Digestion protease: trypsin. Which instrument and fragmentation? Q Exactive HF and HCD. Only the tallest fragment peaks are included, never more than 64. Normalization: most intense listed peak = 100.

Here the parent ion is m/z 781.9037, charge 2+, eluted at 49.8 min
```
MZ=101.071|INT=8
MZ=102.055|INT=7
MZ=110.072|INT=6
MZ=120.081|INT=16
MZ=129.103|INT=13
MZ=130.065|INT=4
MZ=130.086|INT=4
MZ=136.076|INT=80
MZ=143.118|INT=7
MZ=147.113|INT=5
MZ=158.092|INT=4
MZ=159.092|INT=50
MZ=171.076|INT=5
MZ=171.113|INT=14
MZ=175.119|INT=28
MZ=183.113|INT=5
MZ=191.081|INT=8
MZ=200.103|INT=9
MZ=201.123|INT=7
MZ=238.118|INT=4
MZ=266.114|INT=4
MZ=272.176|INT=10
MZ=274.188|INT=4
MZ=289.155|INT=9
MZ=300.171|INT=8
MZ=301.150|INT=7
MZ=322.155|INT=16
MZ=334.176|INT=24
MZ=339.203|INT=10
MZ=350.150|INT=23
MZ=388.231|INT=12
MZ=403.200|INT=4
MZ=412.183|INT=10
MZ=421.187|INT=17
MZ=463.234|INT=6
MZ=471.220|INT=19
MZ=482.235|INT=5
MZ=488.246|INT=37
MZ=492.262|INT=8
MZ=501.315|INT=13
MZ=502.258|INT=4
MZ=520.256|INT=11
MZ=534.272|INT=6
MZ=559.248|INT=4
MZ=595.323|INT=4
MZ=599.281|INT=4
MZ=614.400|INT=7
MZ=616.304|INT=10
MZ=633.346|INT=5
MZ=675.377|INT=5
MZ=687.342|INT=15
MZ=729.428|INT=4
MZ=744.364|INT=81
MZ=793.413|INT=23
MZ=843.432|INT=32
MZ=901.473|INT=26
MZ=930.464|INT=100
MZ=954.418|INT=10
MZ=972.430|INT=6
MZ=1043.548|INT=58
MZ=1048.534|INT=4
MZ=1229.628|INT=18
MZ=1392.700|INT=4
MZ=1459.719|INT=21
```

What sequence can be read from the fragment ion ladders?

A precursor at m/z 781.9037 with charge 2+ means a neutral mass of 1561.793 Da.

y ions, from the C-terminus, starting at water plus a proton (19.018):
y1 175.119: +156.101 = R
y(n) 488.246: +313.127 = an unresolved gap
y(n) 616.304: +128.058 = Q
y(n) 687.342: +71.038 = A
y(n) 744.364: +57.022 = G
y(n) 843.432: +99.068 = V
y(n) 930.464: +87.032 = S
y(n) 1043.548: +113.084 = L/I
y(n) 1229.628: +186.080 = W
y(n) 1392.700: +163.072 = Y
From the end of the y ladder to the whole peptide (MH+): 170.10 = tentatively A + V, or G + L/I, order unknown

The b series goes from the N-terminus, and its starting value is a proton (1.007):
b2 171.113: +170.106 = tentatively A + V, or G + L/I, order unknown
b3 334.176: +163.063 = Y
b4 520.256: +186.080 = W
b5 633.346: +113.090 = L/I

Together the steps give (170.106 Da)YWLSVGAQ(313.127 Da)R, with each open stretch written as its mass. I and L are not distinguished.

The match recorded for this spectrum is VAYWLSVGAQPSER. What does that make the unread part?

Gap 170.106 -> VA (170.106)
Gap 313.127 -> PSE (313.127)
Peptide mass: 1561.789 Da (calculated).

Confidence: 0.99
Explained peaks: 101.071 (immonium Q) | 102.055 (immonium E) | 136.076 (immonium Y) | 143.118 (a2) | 158.092 (y1-NH3) | 159.092 (immonium W) | 171.113 (b2) | 175.119 (y1) | 183.113 (LS-H2O internal) | 200.103 (AQ internal) | 201.123 (LS internal) | 272.176 (WL-CO internal) | 300.171 (WL internal) | 322.155 (YW-CO internal) | 334.176 (b3) | 350.150 (YW internal) | 421.187 (AYW internal) | 463.234 (YWL internal) | 471.220 (y4-NH3) | 488.246 (y4) | 492.262 (a4) | 520.256 (b4) | 534.272 (AYWL internal) | 599.281 (y5-NH3) | 616.304 (y5) | 633.346 (b5) | 687.342 (y6) | 744.364 (y7) | 843.432 (y8) | 930.464 (y9) | 1043.548 (y10) | 1229.628 (y11) | 1392.700 (y12)